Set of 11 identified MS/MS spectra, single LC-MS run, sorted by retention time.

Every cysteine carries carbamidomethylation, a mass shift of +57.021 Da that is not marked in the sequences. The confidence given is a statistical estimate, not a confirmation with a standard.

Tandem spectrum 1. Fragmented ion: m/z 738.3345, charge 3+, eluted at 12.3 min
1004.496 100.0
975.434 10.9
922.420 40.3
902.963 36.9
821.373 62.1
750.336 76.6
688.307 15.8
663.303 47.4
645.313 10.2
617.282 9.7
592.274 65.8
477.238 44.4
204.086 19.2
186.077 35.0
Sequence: TEKEETAEGTNTTASAN[+0.9840]GSASR (fairly high)
Calculated mass: 2211.9727 Da | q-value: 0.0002
Peak identities: {"y5": 477.238, "y6": 592.274, "b5": 617.282, "y7": 663.303, "b13-NH3²⁺": 688.307, "y8": 750.336, "y9": 821.373, "y10": 922.420, "b9": 975.434}

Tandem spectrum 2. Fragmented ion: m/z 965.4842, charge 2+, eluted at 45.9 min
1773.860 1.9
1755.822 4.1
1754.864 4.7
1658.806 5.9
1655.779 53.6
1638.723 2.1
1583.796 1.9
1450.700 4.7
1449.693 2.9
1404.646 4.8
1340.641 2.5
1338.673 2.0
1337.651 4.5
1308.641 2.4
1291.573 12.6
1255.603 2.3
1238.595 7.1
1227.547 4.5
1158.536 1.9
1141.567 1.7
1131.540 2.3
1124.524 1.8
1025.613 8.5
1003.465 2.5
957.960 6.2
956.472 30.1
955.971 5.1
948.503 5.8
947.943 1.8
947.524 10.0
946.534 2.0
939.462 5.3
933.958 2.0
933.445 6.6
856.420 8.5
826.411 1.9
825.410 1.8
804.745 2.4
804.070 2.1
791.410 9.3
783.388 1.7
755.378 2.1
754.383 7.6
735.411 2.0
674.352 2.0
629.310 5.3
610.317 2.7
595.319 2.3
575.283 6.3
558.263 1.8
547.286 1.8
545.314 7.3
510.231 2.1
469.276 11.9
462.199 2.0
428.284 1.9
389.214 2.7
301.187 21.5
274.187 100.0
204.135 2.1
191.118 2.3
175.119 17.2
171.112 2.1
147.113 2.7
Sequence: AFENLVNNANAPERDVR as its M+1 isotope (high)
Calculated mass: 1927.9500 Da | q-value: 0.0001
Peak identities: {"y1": 175.119, "a2": 191.118, "y2": 274.187, "y3": 389.214, "b4": 462.199, "y4": 545.314, "a5": 547.286, "b5-NH3": 558.263, "b5": 575.283, "b6": 674.352, "y6-NH3": 754.383, "y14²⁺": 791.410, "y7-NH3": 825.410, "y7-NH3 iso1": 826.411, "y8-NH3": 939.462, "precursor-H2O²⁺": 955.971, "precursor-NH3²⁺": 956.472, "y10": 1141.567, "b12-NH3": 1238.595, "b12": 1255.603, "y12-NH3": 1337.651, "b15": 1655.779, "b16": 1754.864}

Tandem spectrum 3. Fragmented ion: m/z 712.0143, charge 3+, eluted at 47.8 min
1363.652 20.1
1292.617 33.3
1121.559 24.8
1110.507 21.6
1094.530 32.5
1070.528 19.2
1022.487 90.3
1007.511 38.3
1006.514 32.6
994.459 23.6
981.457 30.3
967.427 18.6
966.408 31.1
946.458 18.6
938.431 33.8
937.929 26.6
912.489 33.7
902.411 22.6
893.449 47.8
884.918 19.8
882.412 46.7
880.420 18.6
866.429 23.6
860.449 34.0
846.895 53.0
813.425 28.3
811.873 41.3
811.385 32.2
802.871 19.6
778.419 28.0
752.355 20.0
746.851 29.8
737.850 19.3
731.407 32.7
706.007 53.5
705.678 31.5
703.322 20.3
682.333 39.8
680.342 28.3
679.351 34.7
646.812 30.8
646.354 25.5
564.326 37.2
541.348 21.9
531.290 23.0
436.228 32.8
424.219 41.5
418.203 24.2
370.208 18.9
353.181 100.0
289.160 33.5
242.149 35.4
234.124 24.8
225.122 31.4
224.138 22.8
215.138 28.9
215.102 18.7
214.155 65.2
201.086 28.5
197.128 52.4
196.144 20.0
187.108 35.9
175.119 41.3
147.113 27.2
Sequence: QLQAAEEAGNVEDVDKFNR as its M+1 isotope (high)
Calculated mass: 2132.0134 Da | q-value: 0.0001
Peak identities: {"y1": 175.119, "int DV-CO": 187.108, "int AE": 201.086, "a2": 214.155, "int DV": 215.102, "b2-H2O": 224.138, "b2-NH3": 225.122, "b2": 242.149, "y2": 289.160, "b3-NH3": 353.181, "b3": 370.208, "b4-NH3": 424.219, "y3": 436.228, "y4": 564.326, "y11²⁺": 646.812, "y5": 679.351, "y12²⁺": 682.333, "precursor-H2O³⁺": 705.678, "precursor-NH3³⁺": 706.007, "y13-H2O²⁺": 737.850, "y13²⁺": 746.851, "b7-H2O": 752.355, "y6": 778.419, "y14-NH3²⁺": 802.871, "y14²⁺": 811.385, "y15²⁺": 846.895, "b9-H2O": 880.420, "y16²⁺": 882.412, "y7": 893.449, "y17-NH3²⁺": 937.929, "y17-NH3²⁺ iso1": 938.431, "b10-H2O": 994.459, "y8": 1022.487, "y9": 1121.559, "y11": 1292.617, "y12": 1363.652}

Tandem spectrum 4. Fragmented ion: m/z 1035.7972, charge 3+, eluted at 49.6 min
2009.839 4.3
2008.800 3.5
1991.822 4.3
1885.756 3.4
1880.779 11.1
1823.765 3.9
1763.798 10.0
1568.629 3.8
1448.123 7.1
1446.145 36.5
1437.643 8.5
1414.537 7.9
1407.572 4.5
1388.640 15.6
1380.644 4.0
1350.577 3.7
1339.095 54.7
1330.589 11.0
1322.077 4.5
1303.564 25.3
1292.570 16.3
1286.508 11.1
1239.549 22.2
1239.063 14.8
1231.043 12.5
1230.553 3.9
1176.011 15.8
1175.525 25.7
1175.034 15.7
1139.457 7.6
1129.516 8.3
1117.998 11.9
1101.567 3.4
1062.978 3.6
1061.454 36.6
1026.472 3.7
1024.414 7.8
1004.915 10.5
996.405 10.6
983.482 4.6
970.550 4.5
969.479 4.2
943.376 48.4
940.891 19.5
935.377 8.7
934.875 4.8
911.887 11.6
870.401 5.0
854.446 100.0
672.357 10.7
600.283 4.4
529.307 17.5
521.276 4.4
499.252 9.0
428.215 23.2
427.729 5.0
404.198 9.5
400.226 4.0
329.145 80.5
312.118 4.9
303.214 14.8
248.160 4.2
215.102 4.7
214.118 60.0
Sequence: NVDVAEQNIIQGQQCDYCDPNNPEKR as its M+1 isotope (high)
Calculated mass: 3103.3724 Da | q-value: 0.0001
Peak identities: {"b2": 214.118, "int VD": 215.102, "y2": 303.214, "b3-NH3": 312.118, "b3": 329.145, "y7²⁺": 427.729, "b4": 428.215, "b5": 499.252, "y4": 529.307, "y7": 854.446, "b8": 870.401, "y15²⁺": 940.891, "y8": 969.479, "b9": 983.482, "y16-NH3²⁺": 996.405, "y16²⁺": 1004.915, "y17²⁺": 1061.454, "y18²⁺": 1117.998, "y9": 1129.516, "y19²⁺": 1175.034, "y19²⁺ iso1": 1175.525, "y20-NH3²⁺": 1230.553, "y20²⁺": 1239.063, "y10": 1292.570, "y21²⁺": 1303.564, "y22-NH3²⁺": 1330.589, "y22²⁺": 1339.095, "y23²⁺": 1388.640, "y11": 1407.572, "y24-NH3²⁺": 1437.643, "y24²⁺": 1446.145, "y14": 1823.765, "y15": 1880.779, "y16-NH3": 1991.822, "y16": 2008.800}

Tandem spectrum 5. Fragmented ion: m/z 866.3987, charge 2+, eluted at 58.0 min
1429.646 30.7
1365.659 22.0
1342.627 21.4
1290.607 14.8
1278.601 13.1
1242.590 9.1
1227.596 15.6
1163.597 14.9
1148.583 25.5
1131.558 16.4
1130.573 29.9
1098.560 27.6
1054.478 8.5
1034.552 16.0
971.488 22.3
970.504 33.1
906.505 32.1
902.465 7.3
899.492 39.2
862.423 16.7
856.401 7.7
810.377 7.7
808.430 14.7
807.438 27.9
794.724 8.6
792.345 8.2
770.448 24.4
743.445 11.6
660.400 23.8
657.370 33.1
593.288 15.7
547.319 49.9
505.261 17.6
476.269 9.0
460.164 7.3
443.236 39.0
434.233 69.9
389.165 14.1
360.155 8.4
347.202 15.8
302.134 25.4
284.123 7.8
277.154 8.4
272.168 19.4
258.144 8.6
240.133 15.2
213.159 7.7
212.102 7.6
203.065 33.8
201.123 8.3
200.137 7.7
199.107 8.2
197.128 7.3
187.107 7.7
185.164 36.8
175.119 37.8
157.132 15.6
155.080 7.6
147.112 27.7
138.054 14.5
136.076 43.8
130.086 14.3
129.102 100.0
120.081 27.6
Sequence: SDVSDEQYM[+15.9949]ILSTAR as its M+1 isotope (high)
Calculated mass: 1729.7829 Da | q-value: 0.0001
Peak identities: {"imm(Y)": 136.076, "y1": 175.119, "b2": 203.065, "b3-H2O": 284.123, "b3": 302.134, "y3": 347.202, "b4": 389.165, "y4": 434.233, "int SDEQ": 460.164, "y5": 547.319, "y6": 660.400, "y7": 807.438, "y8-CH4SO": 906.505, "y8": 970.504, "y9": 1098.560, "y10-CH4SO": 1163.597, "y10": 1227.596, "y11": 1342.627, "y12-CH4SO": 1365.659, "y12": 1429.646}

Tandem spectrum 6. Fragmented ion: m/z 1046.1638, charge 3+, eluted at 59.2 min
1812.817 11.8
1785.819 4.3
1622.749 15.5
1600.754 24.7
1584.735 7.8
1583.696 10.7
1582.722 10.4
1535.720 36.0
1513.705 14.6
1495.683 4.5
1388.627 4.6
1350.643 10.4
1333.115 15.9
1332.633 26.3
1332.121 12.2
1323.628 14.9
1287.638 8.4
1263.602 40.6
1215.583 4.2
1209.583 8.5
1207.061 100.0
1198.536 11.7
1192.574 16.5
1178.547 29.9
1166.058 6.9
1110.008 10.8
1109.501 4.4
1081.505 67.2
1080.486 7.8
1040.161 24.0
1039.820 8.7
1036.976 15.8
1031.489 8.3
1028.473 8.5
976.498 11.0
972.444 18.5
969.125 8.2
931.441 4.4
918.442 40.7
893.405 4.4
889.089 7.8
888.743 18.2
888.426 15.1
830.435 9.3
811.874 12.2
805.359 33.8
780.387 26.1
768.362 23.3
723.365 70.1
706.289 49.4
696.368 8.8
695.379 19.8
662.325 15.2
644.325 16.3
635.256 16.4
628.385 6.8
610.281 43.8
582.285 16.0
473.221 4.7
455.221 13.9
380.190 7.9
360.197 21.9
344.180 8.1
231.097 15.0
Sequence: TELEHLGPVTDASYSPDNKYLVACDANR as its M+1 isotope (high)
Calculated mass: 3134.4615 Da | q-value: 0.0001
Peak identities: {"b2": 231.097, "b3": 344.180, "y3": 360.197, "int LEH": 380.190, "b4-H2O": 455.221, "b4": 473.221, "a5": 582.285, "b5": 610.281, "y5": 635.256, "y11²⁺": 662.325, "y6": 706.289, "b6": 723.365, "y13²⁺": 768.362, "b7": 780.387, "y7": 805.359, "y14²⁺": 811.874, "y15²⁺": 893.405, "y8": 918.442, "y26³⁺": 969.125, "y17²⁺": 972.444, "b9": 976.498, "precursor-H2O³⁺": 1039.820, "precursor-NH3³⁺": 1040.161, "y19²⁺": 1080.486, "y9": 1081.505, "b20²⁺": 1109.501, "b20²⁺ iso1": 1110.008, "b21²⁺": 1166.058, "y21²⁺": 1178.547, "b11": 1192.574, "y22-NH3²⁺": 1198.536, "y22²⁺": 1207.061, "y10": 1209.583, "b22²⁺": 1215.583, "b12": 1263.602, "y11": 1323.628, "y24²⁺": 1332.121, "b13-H2O": 1332.633, "b13": 1350.643, "b25²⁺": 1388.627, "b14-H2O": 1495.683, "b14": 1513.705, "y13": 1535.720, "b15-H2O": 1582.722, "b15": 1600.754, "y14": 1622.749, "y15": 1785.819, "b17": 1812.817}

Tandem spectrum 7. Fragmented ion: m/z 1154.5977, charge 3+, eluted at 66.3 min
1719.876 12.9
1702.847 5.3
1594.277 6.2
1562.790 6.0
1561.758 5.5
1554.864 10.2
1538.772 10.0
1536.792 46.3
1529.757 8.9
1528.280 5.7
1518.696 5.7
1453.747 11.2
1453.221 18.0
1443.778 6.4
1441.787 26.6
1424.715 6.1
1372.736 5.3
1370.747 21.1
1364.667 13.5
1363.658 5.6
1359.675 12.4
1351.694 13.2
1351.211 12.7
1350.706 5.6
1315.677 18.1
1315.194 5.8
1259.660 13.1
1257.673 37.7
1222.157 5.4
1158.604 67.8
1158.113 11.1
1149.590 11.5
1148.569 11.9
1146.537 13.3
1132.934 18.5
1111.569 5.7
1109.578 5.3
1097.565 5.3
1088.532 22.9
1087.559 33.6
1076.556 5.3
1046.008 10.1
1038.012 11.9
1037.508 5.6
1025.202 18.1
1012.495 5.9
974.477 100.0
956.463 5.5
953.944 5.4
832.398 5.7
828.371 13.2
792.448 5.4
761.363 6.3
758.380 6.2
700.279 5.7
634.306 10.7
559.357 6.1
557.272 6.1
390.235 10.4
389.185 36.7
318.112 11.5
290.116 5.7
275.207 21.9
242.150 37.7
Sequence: VAAM[+15.9949]PAGFAGEKPFATENTLAIVALPKDEDDKK as its M+1 isotope (high)
Calculated mass: 3459.7596 Da | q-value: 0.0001
Peak identities: {"b3": 242.150, "y2": 275.207, "int AAM[+15.9949]": 290.116, "b4": 389.185, "y3": 390.235, "b6": 557.272, "y5": 634.306, "int PKDEDD": 700.279, "b8": 761.363, "b9": 832.398, "b19²⁺": 953.944, "y8-H2O": 956.463, "y8": 974.477, "b21-NH3²⁺": 1037.508, "b21-NH3²⁺ iso1": 1038.012, "b21²⁺": 1046.008, "y9": 1087.559, "y20²⁺": 1109.578, "precursor-NH3³⁺": 1148.569, "y21-NH3²⁺": 1149.590, "y21²⁺": 1158.113, "y10": 1158.604, "y22²⁺": 1222.157, "y11": 1257.673, "y24²⁺": 1315.194, "y25²⁺": 1350.706, "y25²⁺ iso1": 1351.211, "y12": 1370.747, "y13": 1441.787, "y29-NH3²⁺": 1528.280, "y29²⁺": 1536.792, "y14": 1554.864}

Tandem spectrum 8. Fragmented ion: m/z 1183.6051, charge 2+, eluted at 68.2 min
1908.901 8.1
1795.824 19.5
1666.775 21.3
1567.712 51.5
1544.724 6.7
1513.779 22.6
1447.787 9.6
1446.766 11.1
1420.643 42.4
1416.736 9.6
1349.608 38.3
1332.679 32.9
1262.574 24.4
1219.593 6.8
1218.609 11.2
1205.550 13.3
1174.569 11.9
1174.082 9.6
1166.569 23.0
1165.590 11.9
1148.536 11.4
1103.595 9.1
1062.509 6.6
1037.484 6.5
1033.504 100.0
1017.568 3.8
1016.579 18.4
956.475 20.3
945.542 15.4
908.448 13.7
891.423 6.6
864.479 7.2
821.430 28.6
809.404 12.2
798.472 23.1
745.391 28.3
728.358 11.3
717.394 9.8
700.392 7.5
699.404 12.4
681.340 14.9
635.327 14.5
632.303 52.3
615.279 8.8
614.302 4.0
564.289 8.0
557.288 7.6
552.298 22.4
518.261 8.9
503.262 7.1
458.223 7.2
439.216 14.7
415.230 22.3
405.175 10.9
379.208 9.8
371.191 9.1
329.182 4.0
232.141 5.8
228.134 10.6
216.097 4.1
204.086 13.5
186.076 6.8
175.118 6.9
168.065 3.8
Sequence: IKSQLEVFASGGDPDSVAGQFGR as its M+1 isotope (fairly high)
Calculated mass: 2364.1710 Da | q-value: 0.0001
Peak identities: {"y1": 175.118, "int SQ": 216.097, "int VAG": 228.134, "y2": 232.141, "int SQL": 329.182, "int QLE": 371.191, "y3": 379.208, "int SQLE": 458.223, "y5": 564.289, "y6": 635.327, "b6": 699.404, "b7": 798.472, "y8": 821.430, "b8": 945.542, "b9": 1016.579, "y10": 1033.504, "y21²⁺": 1062.509, "b10": 1103.595, "y11": 1148.536, "precursor-H2O²⁺": 1174.082, "precursor-NH3²⁺": 1174.569, "y12": 1205.550, "y13": 1262.574, "b13": 1332.679, "y14": 1349.608, "y15": 1420.643, "y16": 1567.712, "y17": 1666.775, "y18": 1795.824, "y19": 1908.901}

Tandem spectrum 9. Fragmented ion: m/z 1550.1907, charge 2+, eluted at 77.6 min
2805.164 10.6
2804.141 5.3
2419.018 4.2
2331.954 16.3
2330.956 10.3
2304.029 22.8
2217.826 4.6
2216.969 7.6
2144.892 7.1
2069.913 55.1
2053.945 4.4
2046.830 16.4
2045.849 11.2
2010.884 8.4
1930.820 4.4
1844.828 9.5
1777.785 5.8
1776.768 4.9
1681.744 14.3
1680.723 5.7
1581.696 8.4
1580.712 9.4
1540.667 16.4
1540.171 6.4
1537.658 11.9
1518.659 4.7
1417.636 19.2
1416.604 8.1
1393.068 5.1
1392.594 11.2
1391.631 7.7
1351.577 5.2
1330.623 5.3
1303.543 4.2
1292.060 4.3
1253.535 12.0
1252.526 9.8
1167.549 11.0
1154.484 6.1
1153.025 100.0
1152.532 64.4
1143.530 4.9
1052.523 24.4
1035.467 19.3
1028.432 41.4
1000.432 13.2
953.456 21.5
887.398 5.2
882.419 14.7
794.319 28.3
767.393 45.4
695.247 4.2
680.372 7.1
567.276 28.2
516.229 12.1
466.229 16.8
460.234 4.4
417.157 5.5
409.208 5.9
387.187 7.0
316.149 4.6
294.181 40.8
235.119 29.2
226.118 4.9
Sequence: VTDAEYDPHPQYTYSYDVADSLTGDFK as its M+2 isotope (high)
Calculated mass: 3096.3513 Da | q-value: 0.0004
Peak identities: {"int PQ": 226.118, "int PH": 235.119, "y2": 294.181, "b3": 316.149, "b4": 387.187, "y3": 409.208, "y4": 466.229, "b5": 516.229, "y5": 567.276, "y7": 767.393, "b7": 794.319, "y8": 882.419, "y9": 953.456, "a9": 1000.432, "b9": 1028.432, "y18²⁺": 1035.467, "y10": 1052.523, "y20-H2O²⁺": 1143.530, "y20²⁺": 1152.532, "y20²⁺ iso1": 1153.025, "y11": 1167.549, "b11": 1253.535, "y12": 1330.623, "b12": 1416.604, "y13": 1417.636, "precursor-H2O²⁺": 1540.171, "precursor-NH3²⁺": 1540.667, "y14": 1580.712, "b14": 1680.723, "y15": 1681.744, "y16": 1844.828, "b16": 1930.820, "b17": 2045.849, "y18": 2069.913, "b18": 2144.892, "y20": 2304.029, "b20": 2330.956, "b20 iso1": 2331.954}

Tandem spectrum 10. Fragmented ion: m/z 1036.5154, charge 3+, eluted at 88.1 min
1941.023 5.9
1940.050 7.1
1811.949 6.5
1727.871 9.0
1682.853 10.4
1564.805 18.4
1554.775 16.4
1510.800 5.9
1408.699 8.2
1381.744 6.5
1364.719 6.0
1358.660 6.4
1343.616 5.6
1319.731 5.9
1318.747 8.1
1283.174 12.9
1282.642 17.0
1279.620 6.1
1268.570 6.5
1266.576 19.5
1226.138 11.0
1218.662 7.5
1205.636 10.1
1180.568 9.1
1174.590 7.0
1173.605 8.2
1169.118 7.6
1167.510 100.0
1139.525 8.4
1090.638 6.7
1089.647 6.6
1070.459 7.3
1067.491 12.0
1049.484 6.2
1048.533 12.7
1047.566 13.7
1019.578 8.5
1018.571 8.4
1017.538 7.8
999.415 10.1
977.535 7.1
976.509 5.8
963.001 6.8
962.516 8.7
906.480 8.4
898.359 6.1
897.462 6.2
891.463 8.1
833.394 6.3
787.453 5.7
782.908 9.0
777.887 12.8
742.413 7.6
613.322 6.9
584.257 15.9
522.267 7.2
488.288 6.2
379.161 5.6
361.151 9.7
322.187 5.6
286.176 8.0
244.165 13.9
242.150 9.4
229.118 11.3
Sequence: SVVVLNDIHIDIMDYIVPATCTDAEFR as its M+1 isotope (high)
Calculated mass: 3105.5151 Da | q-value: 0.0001
Peak identities: {"b3": 286.176, "y2": 322.187, "y4": 522.267, "y10²⁺": 584.257, "b14²⁺": 782.908, "y7": 898.359, "b9": 977.535, "y8": 999.415, "y9": 1070.459, "b10": 1090.638, "y10": 1167.510, "b11": 1205.636, "y11": 1266.576, "b12": 1318.747, "b14": 1564.805, "b15": 1727.871, "b17": 1940.050}

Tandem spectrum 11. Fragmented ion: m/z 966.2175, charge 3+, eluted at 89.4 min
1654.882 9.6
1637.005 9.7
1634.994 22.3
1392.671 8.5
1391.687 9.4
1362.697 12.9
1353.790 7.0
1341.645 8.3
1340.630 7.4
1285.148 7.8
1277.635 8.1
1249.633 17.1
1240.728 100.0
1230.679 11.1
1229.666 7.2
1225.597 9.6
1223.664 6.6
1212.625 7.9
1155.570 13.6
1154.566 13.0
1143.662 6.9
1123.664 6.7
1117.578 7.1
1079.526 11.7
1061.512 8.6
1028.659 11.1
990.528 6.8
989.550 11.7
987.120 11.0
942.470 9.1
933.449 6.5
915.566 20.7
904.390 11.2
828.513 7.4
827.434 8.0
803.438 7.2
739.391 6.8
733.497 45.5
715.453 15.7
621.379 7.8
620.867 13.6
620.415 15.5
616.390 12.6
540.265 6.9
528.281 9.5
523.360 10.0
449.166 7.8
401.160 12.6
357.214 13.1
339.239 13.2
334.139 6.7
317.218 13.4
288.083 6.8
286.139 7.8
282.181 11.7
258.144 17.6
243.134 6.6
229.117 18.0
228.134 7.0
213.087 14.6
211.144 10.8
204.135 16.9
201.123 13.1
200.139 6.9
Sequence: FGEDSLSSVPIKPIAIPDLSLVLQLSR as its M+2 isotope (fairly high)
Calculated mass: 2893.6165 Da | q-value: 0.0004
Peak identities: {"int PIA": 282.181, "b3": 334.139, "int PIK": 339.239, "b4": 449.166, "y5": 616.390, "int PIKPIA": 620.415, "y11²⁺": 620.867, "y6": 715.453, "b9-H2O": 904.390, "y8": 915.566, "y18²⁺": 987.120, "b19²⁺": 990.528, "y9": 1028.659, "y21²⁺": 1123.664, "y10": 1143.662, "y11": 1240.728, "y12": 1353.790, "y15": 1634.994, "b16": 1654.882}

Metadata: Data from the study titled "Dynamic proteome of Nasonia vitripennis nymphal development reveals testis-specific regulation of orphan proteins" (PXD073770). The biological source of the sample is Nasonia vitripennis. Enzymatic digestion was performed using trypsin. Note that the instrument was Q Exactive HF.